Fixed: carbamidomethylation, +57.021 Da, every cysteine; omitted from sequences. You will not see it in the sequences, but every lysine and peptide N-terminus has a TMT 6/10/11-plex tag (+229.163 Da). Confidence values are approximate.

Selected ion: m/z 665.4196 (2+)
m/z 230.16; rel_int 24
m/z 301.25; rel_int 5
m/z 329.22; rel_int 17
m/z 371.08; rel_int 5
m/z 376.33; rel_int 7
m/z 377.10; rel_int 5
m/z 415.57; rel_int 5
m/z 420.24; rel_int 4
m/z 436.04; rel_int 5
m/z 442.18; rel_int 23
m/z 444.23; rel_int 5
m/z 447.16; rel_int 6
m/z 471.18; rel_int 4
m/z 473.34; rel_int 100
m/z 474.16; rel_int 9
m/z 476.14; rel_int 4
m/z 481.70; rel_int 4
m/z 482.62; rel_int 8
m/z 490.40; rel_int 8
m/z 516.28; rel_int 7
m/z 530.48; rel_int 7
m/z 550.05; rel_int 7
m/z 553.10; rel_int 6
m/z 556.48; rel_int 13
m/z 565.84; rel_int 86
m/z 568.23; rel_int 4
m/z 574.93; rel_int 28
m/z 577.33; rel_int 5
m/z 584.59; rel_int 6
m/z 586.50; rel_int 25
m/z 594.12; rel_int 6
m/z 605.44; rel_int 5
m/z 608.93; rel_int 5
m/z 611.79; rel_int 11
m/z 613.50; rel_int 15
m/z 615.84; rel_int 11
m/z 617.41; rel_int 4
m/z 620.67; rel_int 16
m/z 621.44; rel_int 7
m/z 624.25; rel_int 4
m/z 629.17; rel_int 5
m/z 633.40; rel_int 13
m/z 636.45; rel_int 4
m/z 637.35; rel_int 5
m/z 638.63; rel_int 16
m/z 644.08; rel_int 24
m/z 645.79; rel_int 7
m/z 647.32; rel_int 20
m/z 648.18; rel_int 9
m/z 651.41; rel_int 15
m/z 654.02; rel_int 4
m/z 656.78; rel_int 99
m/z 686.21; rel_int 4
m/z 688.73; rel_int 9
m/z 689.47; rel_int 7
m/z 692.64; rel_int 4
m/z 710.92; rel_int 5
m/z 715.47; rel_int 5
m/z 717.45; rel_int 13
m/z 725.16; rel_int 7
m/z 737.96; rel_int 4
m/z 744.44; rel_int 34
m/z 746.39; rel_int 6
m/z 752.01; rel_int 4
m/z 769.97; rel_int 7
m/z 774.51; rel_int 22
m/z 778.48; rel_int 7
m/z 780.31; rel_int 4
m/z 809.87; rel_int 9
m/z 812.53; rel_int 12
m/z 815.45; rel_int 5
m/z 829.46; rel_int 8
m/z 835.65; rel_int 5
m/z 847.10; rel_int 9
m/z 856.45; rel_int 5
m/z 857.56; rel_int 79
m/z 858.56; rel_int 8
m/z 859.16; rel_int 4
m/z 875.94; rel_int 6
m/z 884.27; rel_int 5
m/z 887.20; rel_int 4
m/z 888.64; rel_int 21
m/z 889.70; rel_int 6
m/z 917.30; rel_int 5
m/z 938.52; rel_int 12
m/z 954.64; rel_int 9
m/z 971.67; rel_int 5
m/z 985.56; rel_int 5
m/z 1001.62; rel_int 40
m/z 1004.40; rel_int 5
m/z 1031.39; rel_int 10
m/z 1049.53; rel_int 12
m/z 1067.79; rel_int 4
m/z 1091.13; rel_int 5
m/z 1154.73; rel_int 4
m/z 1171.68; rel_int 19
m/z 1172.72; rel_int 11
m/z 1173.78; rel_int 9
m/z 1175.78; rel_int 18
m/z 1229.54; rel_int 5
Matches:
  VLNGMLPK [high]
Precursor mass error: -0.7 ppm | Bond coverage: 7 of 7 | Protein: Cytochrome b5 reductase 4 (CYB5R4, Q7L1T6) | Species: Homo sapiens | Order taken from the database: none
Peaks accounted for: 301.25 a1, 329.22 b1, 376.33 y1, 473.34 y2, 474.16 y2 isotope, 556.48 b3, 586.50 y3, 613.50 b4, 656.78 p-H2O^2+, 717.45 y4, 744.44 b5, 774.51 y5, 857.56 b6, 858.56 b6 isotope, 888.64 y6, 889.70 y6 isotope, 954.64 b7, 1001.62 y7

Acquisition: The sample originates from Homo sapiens. Recorded for this sample: fraction: 5. The digestion used trypsin. Mass spectrometer Orbitrap Fusion Lumos, fragmentation CID. MS2 resolution: low (0.5 m/z tolerance).